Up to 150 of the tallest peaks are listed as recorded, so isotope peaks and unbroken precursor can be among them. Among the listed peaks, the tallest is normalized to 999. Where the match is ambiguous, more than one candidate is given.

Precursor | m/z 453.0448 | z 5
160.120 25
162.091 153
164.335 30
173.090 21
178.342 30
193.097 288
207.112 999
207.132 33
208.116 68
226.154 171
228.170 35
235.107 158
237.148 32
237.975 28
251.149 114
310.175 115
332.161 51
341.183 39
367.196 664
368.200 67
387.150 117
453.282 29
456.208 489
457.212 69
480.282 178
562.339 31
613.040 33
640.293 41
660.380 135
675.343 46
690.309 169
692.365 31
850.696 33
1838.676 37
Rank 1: SFPKDDPSKPIHLTAFLGYK
Confidence: very likely
Modified residues: none
Chemical formula: C107H161N25O29
Monoisotopic mass: 2260.1892 Da
Precursor mass error: -0.7 ppm
Bond coverage: 7 of 19
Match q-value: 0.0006
Labelled peaks: 310.175 -> y(2)+; 367.196 -> y(3)+; 480.282 -> y(4)+; 235.107 -> b(2)+; 332.161 -> b(3)+; 690.309 -> b(6)+; 675.343 -> b(12)++; 341.183 -> y(6)-NH3++; 207.112 -> a(2)+; 226.154 -> internal PK; 251.149 -> internal IH; 456.208 -> internal PKDD; 640.293 -> internal PKDDPS; 660.380 -> internal PSKPIH; 208.116 -> a(2)+ isotope; 368.200 -> y(3)+ isotope; 457.212 -> internal PKDD isotope

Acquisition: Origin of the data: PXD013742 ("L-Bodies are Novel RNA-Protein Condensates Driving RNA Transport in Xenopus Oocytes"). In terms of species, the sample is from Xenopus laevis. Recorded for this sample: material: oocyte lysate, cross-linked, size-exclusion void-volume fractions; time: stage II oocyte. Proteolytic enzyme: trypsin. Mass spectrometer: Q Exactive.